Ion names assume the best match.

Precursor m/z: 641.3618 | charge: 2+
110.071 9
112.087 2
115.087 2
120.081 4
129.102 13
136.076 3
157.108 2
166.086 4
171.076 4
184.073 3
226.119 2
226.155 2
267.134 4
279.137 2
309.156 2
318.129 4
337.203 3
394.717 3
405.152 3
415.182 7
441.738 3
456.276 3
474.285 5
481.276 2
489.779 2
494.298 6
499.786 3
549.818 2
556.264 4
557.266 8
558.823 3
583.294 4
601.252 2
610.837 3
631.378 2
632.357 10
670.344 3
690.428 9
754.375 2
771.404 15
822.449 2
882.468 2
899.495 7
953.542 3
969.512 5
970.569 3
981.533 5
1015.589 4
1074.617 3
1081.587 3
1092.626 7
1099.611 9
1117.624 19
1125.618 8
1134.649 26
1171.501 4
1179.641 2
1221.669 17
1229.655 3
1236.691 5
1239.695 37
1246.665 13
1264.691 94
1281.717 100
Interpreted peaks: y1 +F = 166.086 | y2 +T = 267.134 | y4 +KV = 494.298 | y7 +GRD = 822.449 | y8 +F = 969.512 | y9 +R = 1125.618 | b5²⁺ = 337.203 | b6²⁺ +D = 394.717 | b8 +KV = 1015.589 | b9²⁺ +T = 558.823 | b6-NH3 = 771.404 | b7-NH3 = 899.495 | b8-NH3²⁺ = 499.786 | b9-NH3 = 1099.611 | b9-H2O²⁺ = 549.818 | p-H2O²⁺ = 632.357 | p = 1281.717 | imm R-NH3 = 112.087 | imm F = 120.081
Best match: RRFGRDKVTF
Posterior probability: 99%
Monoisotopic mass: 1280.7102 Da; Error: -0.9 ppm; Matched intensity: 35%; Bonds covered: 7 of 9; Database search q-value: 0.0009; Species: Homo sapiens; Neutral mass: 1280.709 Da

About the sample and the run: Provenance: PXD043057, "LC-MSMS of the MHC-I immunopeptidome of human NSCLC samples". Source organism: Homo sapiens. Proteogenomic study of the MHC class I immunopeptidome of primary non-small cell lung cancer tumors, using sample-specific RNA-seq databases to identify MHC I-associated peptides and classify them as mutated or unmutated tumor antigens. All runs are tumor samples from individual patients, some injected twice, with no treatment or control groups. Recorded for this sample: material: lung tumor tissue; clinical group: non-small cell lung carcinoma; extract: MHC class I immunoprecipitation (W6/32), eluted peptides. These are peptides measured without any protease digest. Mass spectrometer: orbitrap.